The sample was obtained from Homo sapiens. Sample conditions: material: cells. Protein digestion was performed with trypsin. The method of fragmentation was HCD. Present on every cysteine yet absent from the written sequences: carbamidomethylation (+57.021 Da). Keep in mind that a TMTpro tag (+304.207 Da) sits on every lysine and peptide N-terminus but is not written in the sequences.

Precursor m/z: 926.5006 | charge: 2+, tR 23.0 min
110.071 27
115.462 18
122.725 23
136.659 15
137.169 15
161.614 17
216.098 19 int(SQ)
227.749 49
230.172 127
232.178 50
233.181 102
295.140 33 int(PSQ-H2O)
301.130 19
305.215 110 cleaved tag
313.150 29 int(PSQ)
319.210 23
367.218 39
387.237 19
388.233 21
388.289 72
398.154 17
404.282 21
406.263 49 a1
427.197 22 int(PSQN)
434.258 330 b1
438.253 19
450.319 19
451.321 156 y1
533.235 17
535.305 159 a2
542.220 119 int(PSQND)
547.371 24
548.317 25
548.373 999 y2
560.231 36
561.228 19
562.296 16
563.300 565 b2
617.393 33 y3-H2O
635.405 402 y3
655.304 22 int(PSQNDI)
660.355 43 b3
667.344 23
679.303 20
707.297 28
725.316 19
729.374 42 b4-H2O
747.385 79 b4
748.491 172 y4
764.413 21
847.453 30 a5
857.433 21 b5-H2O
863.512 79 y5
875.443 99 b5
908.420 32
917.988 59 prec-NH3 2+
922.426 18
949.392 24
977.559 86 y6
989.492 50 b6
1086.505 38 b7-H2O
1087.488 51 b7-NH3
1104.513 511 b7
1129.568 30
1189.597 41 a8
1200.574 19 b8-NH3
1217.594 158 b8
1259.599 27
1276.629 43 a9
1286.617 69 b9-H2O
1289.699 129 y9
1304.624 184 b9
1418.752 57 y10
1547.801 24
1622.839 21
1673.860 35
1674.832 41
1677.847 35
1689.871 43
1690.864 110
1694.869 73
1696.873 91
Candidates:
1) EEPSQNDISPK (confidence 0.99)
Chemical formula: C67[13C]14H132N16[15N]4O28 | Calculated monoisotopic mass: 1850.9871 Da | Error: -0.2 ppm | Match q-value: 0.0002 | Order not fixed by the main ion series: none